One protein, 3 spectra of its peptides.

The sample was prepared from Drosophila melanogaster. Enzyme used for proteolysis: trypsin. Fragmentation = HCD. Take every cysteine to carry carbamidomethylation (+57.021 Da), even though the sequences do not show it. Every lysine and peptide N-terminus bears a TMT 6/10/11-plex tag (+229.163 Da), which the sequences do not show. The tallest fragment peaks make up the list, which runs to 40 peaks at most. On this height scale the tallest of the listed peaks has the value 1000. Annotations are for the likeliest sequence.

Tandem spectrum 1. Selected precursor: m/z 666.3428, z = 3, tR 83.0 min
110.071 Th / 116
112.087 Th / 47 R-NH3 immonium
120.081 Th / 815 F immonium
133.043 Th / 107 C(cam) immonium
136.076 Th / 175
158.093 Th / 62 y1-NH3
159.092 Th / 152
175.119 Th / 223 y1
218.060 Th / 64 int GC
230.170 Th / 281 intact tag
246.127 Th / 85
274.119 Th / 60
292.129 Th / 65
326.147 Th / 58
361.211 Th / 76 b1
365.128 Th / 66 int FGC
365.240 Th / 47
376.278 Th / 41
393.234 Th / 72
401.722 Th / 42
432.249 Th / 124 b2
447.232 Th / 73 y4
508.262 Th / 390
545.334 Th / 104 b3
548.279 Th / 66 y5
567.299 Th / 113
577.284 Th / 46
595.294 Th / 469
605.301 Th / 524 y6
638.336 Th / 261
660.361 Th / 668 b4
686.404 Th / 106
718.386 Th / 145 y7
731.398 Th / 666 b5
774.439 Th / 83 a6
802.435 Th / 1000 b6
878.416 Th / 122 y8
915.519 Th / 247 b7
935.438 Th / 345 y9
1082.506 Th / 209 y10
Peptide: MALDAALFGCIGTSGQR (very strong)

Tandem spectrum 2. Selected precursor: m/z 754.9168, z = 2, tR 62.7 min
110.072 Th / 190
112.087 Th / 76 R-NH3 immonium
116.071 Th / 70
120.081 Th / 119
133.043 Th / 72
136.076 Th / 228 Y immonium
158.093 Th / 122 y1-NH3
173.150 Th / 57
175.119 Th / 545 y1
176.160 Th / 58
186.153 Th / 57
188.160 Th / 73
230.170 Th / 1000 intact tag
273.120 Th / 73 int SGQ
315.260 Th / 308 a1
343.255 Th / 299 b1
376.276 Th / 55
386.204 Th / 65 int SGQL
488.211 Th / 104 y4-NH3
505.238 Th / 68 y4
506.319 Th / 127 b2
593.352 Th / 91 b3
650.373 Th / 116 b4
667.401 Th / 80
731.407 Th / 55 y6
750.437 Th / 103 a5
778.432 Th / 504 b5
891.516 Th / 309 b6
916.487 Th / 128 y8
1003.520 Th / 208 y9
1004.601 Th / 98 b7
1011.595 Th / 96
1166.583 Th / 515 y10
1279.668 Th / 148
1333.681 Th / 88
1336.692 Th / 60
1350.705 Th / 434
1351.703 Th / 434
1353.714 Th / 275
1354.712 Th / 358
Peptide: IYSGQLINSER (very strong)

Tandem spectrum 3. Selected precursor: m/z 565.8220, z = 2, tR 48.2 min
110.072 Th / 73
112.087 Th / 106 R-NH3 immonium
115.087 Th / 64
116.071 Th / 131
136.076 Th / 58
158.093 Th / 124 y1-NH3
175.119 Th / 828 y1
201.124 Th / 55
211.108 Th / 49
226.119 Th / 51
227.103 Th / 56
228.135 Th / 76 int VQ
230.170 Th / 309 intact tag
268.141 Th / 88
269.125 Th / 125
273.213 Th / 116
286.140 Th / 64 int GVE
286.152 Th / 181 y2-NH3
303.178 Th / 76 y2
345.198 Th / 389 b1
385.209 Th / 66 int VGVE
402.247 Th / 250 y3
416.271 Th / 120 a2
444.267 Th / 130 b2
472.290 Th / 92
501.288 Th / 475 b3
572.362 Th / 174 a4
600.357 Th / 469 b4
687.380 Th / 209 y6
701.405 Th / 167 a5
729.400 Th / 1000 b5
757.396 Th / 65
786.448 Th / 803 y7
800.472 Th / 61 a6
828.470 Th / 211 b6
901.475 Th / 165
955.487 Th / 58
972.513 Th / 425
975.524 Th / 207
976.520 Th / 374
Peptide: DVGVEVQR (very strong)

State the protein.
aldehyde dehydrogenase (NAD(+)) (Aldh7A1, Q8SXQ1).

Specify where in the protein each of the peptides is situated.
IYSGQLINSER (161-171), DVGVEVQR (278-285), MALDAALFGCIGTSGQR (310-326).

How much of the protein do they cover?
They cover 36 of 540 residues (7%).